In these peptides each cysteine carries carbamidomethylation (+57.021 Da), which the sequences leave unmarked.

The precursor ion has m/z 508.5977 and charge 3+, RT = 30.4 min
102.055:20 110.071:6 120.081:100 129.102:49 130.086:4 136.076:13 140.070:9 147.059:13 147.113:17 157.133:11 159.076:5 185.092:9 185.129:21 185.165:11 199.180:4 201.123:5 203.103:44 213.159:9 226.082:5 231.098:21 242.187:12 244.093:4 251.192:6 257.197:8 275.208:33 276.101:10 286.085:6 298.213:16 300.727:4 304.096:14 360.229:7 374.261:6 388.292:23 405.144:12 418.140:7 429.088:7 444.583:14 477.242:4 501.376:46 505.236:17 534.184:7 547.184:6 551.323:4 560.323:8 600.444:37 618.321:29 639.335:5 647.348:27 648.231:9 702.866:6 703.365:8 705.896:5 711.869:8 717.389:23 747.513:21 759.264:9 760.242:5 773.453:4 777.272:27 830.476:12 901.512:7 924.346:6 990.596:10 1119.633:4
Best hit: [Carbamyl]-TEMENEFVLIKK
Conf.: very high, 99%
Matched intensity: 57% | Bond coverage: 9 of 11 | Organism: Homo sapiens
Peak identities: 120.081 imm F | 129.102 y1-H2O | 501.376 y4 | 600.444 y5 | 275.208 y2 | 777.272 b6 | 388.292 y3 | 747.513 y6 | 102.055 imm E | 147.113 y1 | 405.144 b3 | 242.187 int. IK | 185.165 int. VL-CO | 990.596 y8 | 648.231 b5 | 213.159 int. VL | 759.264 b6-H2O | 257.197 y2-H2O | 560.323 y9++ | 534.184 b4 | 360.229 int. FVL | 374.261 y6++ | 251.192 y4++ | 924.346 b7 | 226.082 int. EN-H2O | 760.242 b6-NH3 | 244.093 int. EN | 551.323 y9-H2O++ | 130.086 y1-NH3 | 300.727 y5++ | 1119.633 y9

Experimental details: The sample was obtained from Homo sapiens. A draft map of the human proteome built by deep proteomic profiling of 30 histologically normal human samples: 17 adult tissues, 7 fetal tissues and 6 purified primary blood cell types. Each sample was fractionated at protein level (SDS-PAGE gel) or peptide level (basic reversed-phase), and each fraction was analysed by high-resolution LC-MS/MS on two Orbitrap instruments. Experimental condition: clinical group: histologically normal; time: fetal; material: placenta; extract: SDS-PAGE gel protein fractionation; method: gel fractionation, LTQ Orbitrap Velos; fraction: 02. The proteins had been digested by trypsin. Peptide fragmentation: HCD.